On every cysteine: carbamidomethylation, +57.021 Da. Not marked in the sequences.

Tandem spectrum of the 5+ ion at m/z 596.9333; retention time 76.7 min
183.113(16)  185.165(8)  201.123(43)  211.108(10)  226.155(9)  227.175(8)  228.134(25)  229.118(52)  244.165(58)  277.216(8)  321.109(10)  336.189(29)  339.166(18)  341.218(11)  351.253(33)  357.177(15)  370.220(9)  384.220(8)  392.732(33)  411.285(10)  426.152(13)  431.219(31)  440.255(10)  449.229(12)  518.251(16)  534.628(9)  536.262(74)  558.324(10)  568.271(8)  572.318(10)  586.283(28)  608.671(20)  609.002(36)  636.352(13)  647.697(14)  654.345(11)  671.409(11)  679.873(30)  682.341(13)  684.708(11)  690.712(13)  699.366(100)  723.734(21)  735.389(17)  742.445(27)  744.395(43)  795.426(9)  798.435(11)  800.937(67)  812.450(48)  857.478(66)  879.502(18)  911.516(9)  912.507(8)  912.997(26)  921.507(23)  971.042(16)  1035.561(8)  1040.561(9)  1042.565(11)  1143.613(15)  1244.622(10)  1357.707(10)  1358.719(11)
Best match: LDDKNLLVEVQLLESKTYHALSNLPK [confident]
Modifications: none; Chemical formula: C134H222N34O42; Precursor mass error: +0.7 ppm; Backbone bonds with an ion: 19 of 25; Protein: 26S proteasome non-ATPase regulatory subunit 11 (Rpn6, Q7KLV9); Residues: 160-185; Neutral mass: 2979.630 Da
Labelled peaks:
244.165 → y2+
558.324 → y5+
671.409 → y6+
742.445 → y7+
879.502 → y8+
440.255 → y8++
1042.565 → y9+
1143.613 → y10+
636.352 → y11++
679.873 → y12++
744.395 → y13++
800.937 → y14++
857.478 → y15++
921.507 → y16++
971.042 → y17++
647.697 → y17+++
1035.561 → y18++
690.712 → y18+++
723.734 → y19+++
229.118 → b2+
586.283 → b5+
699.366 → b6+
812.450 → b7+
911.516 → b8+
1040.561 → b9+
226.155 → y2-H2O+
735.389 → y13-H2O++
912.507 → y16-H2O++
912.997 → y16-NH3++
211.108 → b2-H2O+
568.271 → b5-H2O+
682.341 → b6-NH3+
795.426 → b7-NH3+
201.123 → a2+
227.175 → int. LL
228.134 → int. NL
339.166 → int. EVQ-H2O
341.218 → int. NLL
357.177 → int. EVQ

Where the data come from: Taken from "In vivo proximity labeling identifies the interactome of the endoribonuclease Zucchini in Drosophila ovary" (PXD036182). The sample was taken from Drosophila melanogaster. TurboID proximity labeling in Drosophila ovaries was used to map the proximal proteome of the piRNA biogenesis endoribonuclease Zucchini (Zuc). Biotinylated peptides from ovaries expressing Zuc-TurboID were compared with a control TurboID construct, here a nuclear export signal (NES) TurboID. The sample: material: ovary; genotype: transgenic Zucchini-TurboID; treatment: bait: Zucchini-TurboID; extract: streptavidin-enriched biotinylated peptides. enzyme=trypsin. Instrument: Orbitrap Eclipse, HCD.